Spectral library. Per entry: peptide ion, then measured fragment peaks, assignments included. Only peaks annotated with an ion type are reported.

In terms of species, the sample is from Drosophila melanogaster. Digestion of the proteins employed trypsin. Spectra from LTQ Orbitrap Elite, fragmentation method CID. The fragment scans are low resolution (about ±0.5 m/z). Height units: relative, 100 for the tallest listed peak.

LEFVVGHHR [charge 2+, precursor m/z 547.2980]
- 175.15/10 (y1)
- 215.22/12 (a2)
- 243.23/28 (b2)
- 294.29/5 (y2-H2O)
- 303.34/7 (y5(2+))
- 312.41/14 (y2)
- 352.88/6 (y6(2+))
- 390.33/28 (b3)
- 391.36/4 (b3 iso1)
- 426.39/57 (y7(2+))
- 449.34/13 (y3)
- 450.24/4 (y3 iso1)
- 471.29/12 (b4-H2O)
- 489.36/20 (b4)
- 506.29/100 (y4)
- 507.33/9 (y4 iso1)
- 587.40/7 (y5-H2O)
- 605.40/73 (y5)
- 606.34/17 (y5 iso1)
- 704.48/33 (y6)
- 705.60/9 (y6 iso1)
- 782.57/9 (b7)
- 851.61/23 (y7)
- 852.65/9 (y7 iso1)
- 919.64/6 (b8)
Confidence: 99%

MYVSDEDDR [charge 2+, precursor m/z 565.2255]
- 267.27/71 (a2)
- 290.30/4 (y2)
- 295.26/34 (b2)
- 394.23/18 (b3)
- 405.28/3 (y3)
- 463.27/4 (b4-H2O)
- 481.32/3 (b4)
- 534.35/9 (y4)
- 649.27/15 (y5)
- 736.38/100 (y6)
- 737.39/9 (y6 iso1)
- 817.43/3 (y7-H2O)
- 835.47/95 (y7)
- 836.46/7 (y7 iso1)
- 840.45/3 (b7)
- 998.49/12 (y8)
Confidence: 99%

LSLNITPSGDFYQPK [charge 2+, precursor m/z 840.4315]
- 400.45/3 (a4)
- 410.49/5 (b4-H2O)
- 411.44/7 (b4-NH3)
- 428.39/11 (b4)
- 513.47/3 (a5)
- 523.42/3 (b5-H2O)
- 524.39/3 (b5-NH3)
- 541.46/11 (b5)
- 624.56/11 (b6-H2O)
- 642.55/11 (b6)
- 643.50/3 (b6 iso1)
- 682.56/3 (y5)
- 740.61/4 (y13(2+))
- 797.58/2 (y6)
- 855.67/4 (a9)
- 1038.66/100 (y9)
- 1039.68/53 (y9 iso1)
- 1139.75/46 (y10)
- 1140.77/28 (y10 iso1)
- 1252.82/4 (y11)
- 1366.81/2 (y12)
- 1436.82/6 (b13)
- 1437.92/6 (b13 iso1)
Confidence: 99%

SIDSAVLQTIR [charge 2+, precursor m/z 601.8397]
- 288.28/14 (a3 or y2)
- 316.30/10 (b3)
- 371.40/8 (y3-H2O)
- 389.41/31 (y3)
- 403.19/7 (b4)
- 456.27/33 (b5-H2O)
- 474.35/18 (b5)
- 517.34/53 (y4)
- 518.23/7 (y4 iso1)
- 555.47/47 (b6-H2O)
- 573.45/30 (b6)
- 574.37/10 (b6 iso1)
- 630.56/100 (y5)
- 668.61/21 (b7-H2O)
- 686.56/13 (b7)
- 711.56/17 (y6-H2O)
- 729.59/78 (y6)
- 800.70/19 (y7)
- 814.70/8 (b8)
- 887.68/29 (y8)
- 915.61/9 (b9)
- 1002.77/60 (y9)
- 1028.76/11 (b10)
Confidence: 99%